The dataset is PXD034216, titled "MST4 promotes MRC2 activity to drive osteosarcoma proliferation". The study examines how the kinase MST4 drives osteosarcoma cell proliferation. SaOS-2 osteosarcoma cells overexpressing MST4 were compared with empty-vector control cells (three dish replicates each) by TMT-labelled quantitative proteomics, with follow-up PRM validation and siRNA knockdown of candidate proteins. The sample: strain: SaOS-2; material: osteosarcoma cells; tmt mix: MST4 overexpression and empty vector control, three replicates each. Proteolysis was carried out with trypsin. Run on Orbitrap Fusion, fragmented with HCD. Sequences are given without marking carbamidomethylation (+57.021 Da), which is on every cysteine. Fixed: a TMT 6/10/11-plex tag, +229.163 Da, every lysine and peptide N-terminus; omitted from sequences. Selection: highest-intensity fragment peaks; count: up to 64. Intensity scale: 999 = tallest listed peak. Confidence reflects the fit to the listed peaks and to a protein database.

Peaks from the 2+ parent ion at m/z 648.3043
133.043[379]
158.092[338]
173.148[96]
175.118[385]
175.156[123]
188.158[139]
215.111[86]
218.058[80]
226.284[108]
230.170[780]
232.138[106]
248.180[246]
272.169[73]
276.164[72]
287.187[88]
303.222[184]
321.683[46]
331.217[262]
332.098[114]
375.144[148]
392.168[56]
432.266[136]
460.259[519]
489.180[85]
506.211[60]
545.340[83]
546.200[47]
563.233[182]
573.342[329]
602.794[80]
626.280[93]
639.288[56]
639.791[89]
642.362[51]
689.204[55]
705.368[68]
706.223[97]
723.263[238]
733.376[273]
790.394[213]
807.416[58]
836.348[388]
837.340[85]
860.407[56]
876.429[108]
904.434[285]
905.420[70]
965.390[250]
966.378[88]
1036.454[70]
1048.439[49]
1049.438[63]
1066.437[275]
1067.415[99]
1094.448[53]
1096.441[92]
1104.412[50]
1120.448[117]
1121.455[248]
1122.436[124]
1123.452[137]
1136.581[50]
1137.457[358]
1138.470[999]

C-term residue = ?
Arginine, i.e. R.

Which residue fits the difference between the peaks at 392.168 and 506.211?
Taking the difference yields 114.043, in agreement with asparagine (N), residue mass 114.043.

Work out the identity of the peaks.
| m/z | ion |
|---|---|
| 175.118 | y1 |
| 232.138 | y2 |
| 392.168 | y3 |
| 506.211 | y4 |
| 563.233 | y5 |
| 723.263 | y6 |
| 836.348 | y7 |
| 965.390 | y8 |
| 331.217 | b1 |
| 460.259 | b2 |
| 573.342 | b3 |
| 733.376 | b4 |
| 790.394 | b5 |
| 904.434 | b6 |
| 158.092 | y1-NH3 |
| 215.111 | y2-NH3 |
| 375.144 | y3-NH3 |
| 303.222 | a1 |
| 432.266 | a2 |
| 639.791 | parent-NH3++ |
| 218.058 | int(CG) |
| 133.043 | immonium C(cam) |
| 230.170 | cleaved tag |

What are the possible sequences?
TELCGNCGR
P(correct): 0.99

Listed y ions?
y1, y2, y3, y4, y5, y6, y7 and y8.

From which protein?
TRAF-type zinc finger domain-containing protein 1 (TRAFD1, O14545), residues 113 to 121.

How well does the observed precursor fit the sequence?
theoretical_mz=648.3053; error=-1.6 ppm.